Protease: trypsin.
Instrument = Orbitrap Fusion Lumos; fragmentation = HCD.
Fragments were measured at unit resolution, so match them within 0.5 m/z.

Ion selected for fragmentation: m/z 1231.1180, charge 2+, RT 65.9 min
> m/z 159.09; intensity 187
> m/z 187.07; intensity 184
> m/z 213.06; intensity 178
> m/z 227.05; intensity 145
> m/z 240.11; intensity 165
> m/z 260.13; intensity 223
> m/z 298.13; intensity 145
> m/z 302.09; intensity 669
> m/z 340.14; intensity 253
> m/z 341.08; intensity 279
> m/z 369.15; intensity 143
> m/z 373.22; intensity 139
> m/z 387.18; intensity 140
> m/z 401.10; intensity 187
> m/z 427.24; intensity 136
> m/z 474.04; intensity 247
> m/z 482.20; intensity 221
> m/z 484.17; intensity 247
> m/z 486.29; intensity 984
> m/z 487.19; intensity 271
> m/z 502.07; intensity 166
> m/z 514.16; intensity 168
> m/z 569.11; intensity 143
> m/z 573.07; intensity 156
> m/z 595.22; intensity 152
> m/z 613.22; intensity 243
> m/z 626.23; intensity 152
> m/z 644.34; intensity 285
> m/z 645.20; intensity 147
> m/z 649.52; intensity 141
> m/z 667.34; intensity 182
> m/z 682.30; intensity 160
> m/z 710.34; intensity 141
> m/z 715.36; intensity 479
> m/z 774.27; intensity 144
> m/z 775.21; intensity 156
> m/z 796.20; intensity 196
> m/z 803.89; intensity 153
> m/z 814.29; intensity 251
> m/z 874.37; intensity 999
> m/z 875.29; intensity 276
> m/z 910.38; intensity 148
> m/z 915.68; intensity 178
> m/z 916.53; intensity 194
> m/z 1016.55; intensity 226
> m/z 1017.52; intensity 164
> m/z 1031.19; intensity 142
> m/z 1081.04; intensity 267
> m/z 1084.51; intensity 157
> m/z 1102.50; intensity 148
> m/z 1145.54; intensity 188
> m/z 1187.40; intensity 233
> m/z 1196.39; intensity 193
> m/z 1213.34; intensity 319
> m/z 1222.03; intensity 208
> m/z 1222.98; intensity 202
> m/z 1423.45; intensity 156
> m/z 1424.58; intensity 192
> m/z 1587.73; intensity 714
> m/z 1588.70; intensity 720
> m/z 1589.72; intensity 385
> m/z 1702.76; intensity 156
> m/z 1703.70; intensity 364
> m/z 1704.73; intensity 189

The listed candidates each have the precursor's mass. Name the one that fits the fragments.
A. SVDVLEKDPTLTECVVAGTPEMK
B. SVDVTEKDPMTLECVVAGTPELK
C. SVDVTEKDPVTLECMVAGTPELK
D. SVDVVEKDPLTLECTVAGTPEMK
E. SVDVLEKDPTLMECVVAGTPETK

Candidate B. Counting the matched b and y ions gives 10 for A, 21 for B, 16 for C, 9 for D and 11 for E.

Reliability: near certain
Explained peaks: a2 = 159.09; b2 = 187.07; y2 = 260.13; b3 = 302.09; a4 = 373.22; b4 = 401.10; b5-H2O = 484.17; y4 = 486.29; y4 iso1 = 487.19; b5 = 502.07; b6-H2O = 613.22; y6-H2O = 626.23; y6 = 644.34; y6 iso1 = 645.20; y7 = 715.36; y8 = 814.29; b8 = 874.37; b8 iso1 = 875.29; y10 = 1016.55; y10 iso1 = 1017.52; y19++ = 1031.19; y20++ = 1081.04; b10-H2O = 1084.51; b10 = 1102.50; y11 = 1145.54; prec-H2O++ = 1222.03; y15 = 1587.73; y15 iso1 = 1588.70; y16 = 1702.76